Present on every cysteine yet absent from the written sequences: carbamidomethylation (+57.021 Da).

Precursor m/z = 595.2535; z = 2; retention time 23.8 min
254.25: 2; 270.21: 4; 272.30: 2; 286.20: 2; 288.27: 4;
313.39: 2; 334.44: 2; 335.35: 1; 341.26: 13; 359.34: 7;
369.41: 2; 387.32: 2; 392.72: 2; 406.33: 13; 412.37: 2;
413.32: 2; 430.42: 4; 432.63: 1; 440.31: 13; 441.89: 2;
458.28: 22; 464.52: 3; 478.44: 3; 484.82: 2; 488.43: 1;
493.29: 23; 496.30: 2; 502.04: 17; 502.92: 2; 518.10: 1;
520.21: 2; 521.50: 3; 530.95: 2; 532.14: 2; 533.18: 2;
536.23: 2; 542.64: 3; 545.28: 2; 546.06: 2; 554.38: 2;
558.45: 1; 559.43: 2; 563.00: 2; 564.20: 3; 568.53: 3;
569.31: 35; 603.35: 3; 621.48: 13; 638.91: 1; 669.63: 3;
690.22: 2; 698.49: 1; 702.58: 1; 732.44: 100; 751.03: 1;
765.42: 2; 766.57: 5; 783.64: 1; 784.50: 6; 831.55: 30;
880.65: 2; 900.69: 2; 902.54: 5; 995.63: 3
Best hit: ADTAVYYCAR [99%]
PTMs: only the fixed ones; Molecular formula: C51H76N14O17S; Calculated monoisotopic mass: 1188.5234 Da; Mass error: -26.0 ppm; Matched intensity: 74%; Cleavages seen: 5 of 9; Precursor neutral mass: 1188.492 Da; Peptide ends: one end was not made by the enzyme
Interpreted peaks:
254.25: 2 unknown; 270.21: 4 b3-H2O; 272.30: 2 unknown; 286.20: 2 unknown; 288.27: 4 b3;
313.39: 2 unknown; 334.44: 2 unknown; 335.35: 1 unknown; 341.26: 13 b4-H2O; 359.34: 7 b4;
369.41: 2 unknown; 387.32: 2 unknown; 392.72: 2 unknown; 406.33: 13 y3; 412.37: 2 unknown;
413.32: 2 unknown; 430.42: 4 a5; 432.63: 1 unknown; 440.31: 13 b5-H2O; 441.89: 2 unknown;
458.28: 22 b5; 464.52: 3 unknown; 478.44: 3 unknown; 484.82: 2 unknown; 488.43: 1 unknown;
493.29: 23 y8-H2O^2; 496.30: 2 unknown; 502.04: 17 unknown; 502.92: 2 unknown; 518.10: 1 unknown;
520.21: 2 unknown; 521.50: 3 unknown; 530.95: 2 unknown; 532.14: 2 unknown; 533.18: 2 unknown;
536.23: 2 unknown; 542.64: 3 unknown; 545.28: 2 unknown; 546.06: 2 unknown; 554.38: 2 unknown;
558.45: 1 unknown; 559.43: 2 unknown; 563.00: 2 unknown; 564.20: 3 unknown; 568.53: 3 unknown;
569.31: 35 y4; 603.35: 3 b6-H2O; 621.48: 13 b6; 638.91: 1 unknown; 669.63: 3 unknown;
690.22: 2 unknown; 698.49: 1 unknown; 702.58: 1 unknown; 732.44: 100 y5; 751.03: 1 unknown;
765.42: 2 unknown; 766.57: 5 b7-H2O; 783.64: 1 unknown; 784.50: 6 b7; 831.55: 30 y6;
880.65: 2 unknown; 900.69: 2 unknown; 902.54: 5 y7; 995.63: 3 unknown

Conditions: Taxon: Homo sapiens. Recorded for this sample: material: cerebrospinal fluid; clinical group: pneumococcal meningitis; time: hospital admission, before antibiotics. The peptides result from digestion with trypsin. These are CID spectra acquired on LTQ Orbitrap. Expect fragment mass errors of up to 0.5 m/z.